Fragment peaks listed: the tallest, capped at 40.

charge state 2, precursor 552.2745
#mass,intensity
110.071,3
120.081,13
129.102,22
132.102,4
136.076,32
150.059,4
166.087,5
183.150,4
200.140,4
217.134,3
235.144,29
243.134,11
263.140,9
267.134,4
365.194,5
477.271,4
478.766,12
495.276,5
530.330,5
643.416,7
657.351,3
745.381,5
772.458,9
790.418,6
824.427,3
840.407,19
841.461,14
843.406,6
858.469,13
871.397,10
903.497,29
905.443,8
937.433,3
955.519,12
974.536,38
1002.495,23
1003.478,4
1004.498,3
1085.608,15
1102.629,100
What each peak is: y1 = 132.102 | y6 = 790.418 | y7 = 905.443 | y8 = 1002.495 | b7 = 843.406 | y2-H2O = 243.134
Proposed peptide: TPDERIMEL
How sure: fairly high, 90%
PTMs: none
Precursor error: +1.4 ppm
Matched intensity: 11%
Protein match: PR domain zinc finger protein 15 (PRDM15, P57071)
Neutral mass: 1102.534 Da
Order not shown by the fragments: E4-M7
Further peaks fit a co-eluting peptide: KAMELIREL, 2+, precursor 551.82. Ions: b2 = 200.140 | y4 = 530.330 | y5 = 643.416 | y6 = 772.458 | y7 = 903.497 | y8 = 974.536

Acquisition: The sample analysed here came from Homo sapiens. Conditions of this sample: material: primary tumor tissue (large intestine); clinical group: colorectal adenocarcinoma; extract: HLA class I peptides (W6/32 immunoprecipitation). Protease digestion: not performed. Instrument for these spectra: Orbitrap Ascend.